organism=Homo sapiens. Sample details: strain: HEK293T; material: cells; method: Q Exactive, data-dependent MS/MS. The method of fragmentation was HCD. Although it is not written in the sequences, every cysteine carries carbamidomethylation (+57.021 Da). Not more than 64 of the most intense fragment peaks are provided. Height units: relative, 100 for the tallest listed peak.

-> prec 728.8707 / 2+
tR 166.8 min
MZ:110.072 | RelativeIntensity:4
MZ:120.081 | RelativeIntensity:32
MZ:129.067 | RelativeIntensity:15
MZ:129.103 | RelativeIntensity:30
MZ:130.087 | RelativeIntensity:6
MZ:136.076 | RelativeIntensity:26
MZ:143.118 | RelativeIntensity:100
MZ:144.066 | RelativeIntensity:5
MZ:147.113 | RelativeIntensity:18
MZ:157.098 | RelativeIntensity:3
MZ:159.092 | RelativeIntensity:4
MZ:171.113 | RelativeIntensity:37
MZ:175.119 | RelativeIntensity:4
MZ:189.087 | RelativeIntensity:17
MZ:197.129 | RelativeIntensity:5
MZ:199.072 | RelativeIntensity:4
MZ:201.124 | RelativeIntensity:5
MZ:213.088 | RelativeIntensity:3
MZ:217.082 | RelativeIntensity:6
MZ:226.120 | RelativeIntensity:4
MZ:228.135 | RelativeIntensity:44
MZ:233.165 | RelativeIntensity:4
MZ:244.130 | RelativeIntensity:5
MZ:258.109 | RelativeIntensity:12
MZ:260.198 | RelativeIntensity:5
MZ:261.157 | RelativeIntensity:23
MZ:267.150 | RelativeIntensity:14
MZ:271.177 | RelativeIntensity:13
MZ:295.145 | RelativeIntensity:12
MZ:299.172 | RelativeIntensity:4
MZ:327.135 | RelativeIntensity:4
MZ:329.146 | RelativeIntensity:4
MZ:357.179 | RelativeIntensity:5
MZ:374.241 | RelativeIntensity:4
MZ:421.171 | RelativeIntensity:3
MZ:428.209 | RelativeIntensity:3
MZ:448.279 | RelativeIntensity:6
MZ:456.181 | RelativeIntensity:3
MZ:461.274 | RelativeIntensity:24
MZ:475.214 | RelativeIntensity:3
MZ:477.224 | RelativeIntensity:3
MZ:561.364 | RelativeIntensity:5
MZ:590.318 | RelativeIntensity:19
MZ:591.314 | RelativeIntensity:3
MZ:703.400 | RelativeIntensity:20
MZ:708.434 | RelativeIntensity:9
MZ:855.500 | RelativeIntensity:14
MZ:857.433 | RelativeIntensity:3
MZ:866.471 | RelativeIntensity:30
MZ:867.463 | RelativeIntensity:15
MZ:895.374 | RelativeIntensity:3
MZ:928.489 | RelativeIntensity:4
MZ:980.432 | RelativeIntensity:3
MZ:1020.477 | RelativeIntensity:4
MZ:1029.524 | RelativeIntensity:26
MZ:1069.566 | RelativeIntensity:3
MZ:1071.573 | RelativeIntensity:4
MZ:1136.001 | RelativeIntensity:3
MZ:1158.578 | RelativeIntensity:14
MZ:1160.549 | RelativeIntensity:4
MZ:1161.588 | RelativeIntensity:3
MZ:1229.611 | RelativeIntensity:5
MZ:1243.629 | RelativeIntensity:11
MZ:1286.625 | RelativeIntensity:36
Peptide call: AVGAEYYLESLNK (99%)
Chemical formula: C66H101N15O22; Theoretical neutral mass: 1455.7246 Da; Precursor mass error: +1.6 ppm; Explained intensity: 73%; Cleavages seen: 11 of 12; Source protein: NADH dehydrogenase [ubiquinone] 1 beta subcomplex subunit 3 (NDUFB3, O43676); Neutral mass: 1455.727 Da
Assignments:
MZ:110.072 | RelativeIntensity:4 | annotation:unknown
MZ:120.081 | RelativeIntensity:32 | annotation:unknown
MZ:129.067 | RelativeIntensity:15 | annotation:internal-GA
MZ:129.103 | RelativeIntensity:30 | annotation:y1-H2O
MZ:130.087 | RelativeIntensity:6 | annotation:y1-NH3
MZ:136.076 | RelativeIntensity:26 | annotation:immonium Y
MZ:143.118 | RelativeIntensity:100 | annotation:a2
MZ:144.066 | RelativeIntensity:5 | annotation:unknown
MZ:147.113 | RelativeIntensity:18 | annotation:y1
MZ:157.098 | RelativeIntensity:3 | annotation:internal-VG
MZ:159.092 | RelativeIntensity:4 | annotation:unknown
MZ:171.113 | RelativeIntensity:37 | annotation:b2
MZ:175.119 | RelativeIntensity:4 | annotation:unknown
MZ:189.087 | RelativeIntensity:17 | annotation:internal-ES-CO
MZ:197.129 | RelativeIntensity:5 | annotation:unknown
MZ:199.072 | RelativeIntensity:4 | annotation:internal-ES-H2O
MZ:201.124 | RelativeIntensity:5 | annotation:internal-SL
MZ:213.088 | RelativeIntensity:3 | annotation:unknown
MZ:217.082 | RelativeIntensity:6 | annotation:internal-ES
MZ:226.120 | RelativeIntensity:4 | annotation:unknown
MZ:228.135 | RelativeIntensity:44 | annotation:b3
MZ:233.165 | RelativeIntensity:4 | annotation:unknown
MZ:244.130 | RelativeIntensity:5 | annotation:y2-NH3
MZ:258.109 | RelativeIntensity:12 | annotation:internal-GAE
MZ:260.198 | RelativeIntensity:5 | annotation:unknown
MZ:261.157 | RelativeIntensity:23 | annotation:y2
MZ:267.150 | RelativeIntensity:14 | annotation:unknown
MZ:271.177 | RelativeIntensity:13 | annotation:a4
MZ:295.145 | RelativeIntensity:12 | annotation:unknown
MZ:299.172 | RelativeIntensity:4 | annotation:b4
MZ:327.135 | RelativeIntensity:4 | annotation:internal-YY
MZ:329.146 | RelativeIntensity:4 | annotation:unknown
MZ:357.179 | RelativeIntensity:5 | annotation:internal-VGAE
MZ:374.241 | RelativeIntensity:4 | annotation:y3
MZ:421.171 | RelativeIntensity:3 | annotation:internal-GAEY
MZ:428.209 | RelativeIntensity:3 | annotation:b5
MZ:448.279 | RelativeIntensity:6 | annotation:unknown
MZ:456.181 | RelativeIntensity:3 | annotation:internal-EYY
MZ:461.274 | RelativeIntensity:24 | annotation:y4
MZ:475.214 | RelativeIntensity:3 | annotation:unknown
MZ:477.224 | RelativeIntensity:3 | annotation:unknown
MZ:561.364 | RelativeIntensity:5 | annotation:unknown
MZ:590.318 | RelativeIntensity:19 | annotation:y5
MZ:591.314 | RelativeIntensity:3 | annotation:unknown
MZ:703.400 | RelativeIntensity:20 | annotation:y6
MZ:708.434 | RelativeIntensity:9 | annotation:unknown
MZ:855.500 | RelativeIntensity:14 | annotation:unknown
MZ:857.433 | RelativeIntensity:3 | annotation:unknown
MZ:866.471 | RelativeIntensity:30 | annotation:y7
MZ:867.463 | RelativeIntensity:15 | annotation:unknown
MZ:895.374 | RelativeIntensity:3 | annotation:unknown
MZ:928.489 | RelativeIntensity:4 | annotation:unknown
MZ:980.432 | RelativeIntensity:3 | annotation:unknown
MZ:1020.477 | RelativeIntensity:4 | annotation:unknown
MZ:1029.524 | RelativeIntensity:26 | annotation:y8
MZ:1069.566 | RelativeIntensity:3 | annotation:unknown
MZ:1071.573 | RelativeIntensity:4 | annotation:unknown
MZ:1136.001 | RelativeIntensity:3 | annotation:unknown
MZ:1158.578 | RelativeIntensity:14 | annotation:y9
MZ:1160.549 | RelativeIntensity:4 | annotation:unknown
MZ:1161.588 | RelativeIntensity:3 | annotation:unknown
MZ:1229.611 | RelativeIntensity:5 | annotation:y10
MZ:1243.629 | RelativeIntensity:11 | annotation:unknown
MZ:1286.625 | RelativeIntensity:36 | annotation:y11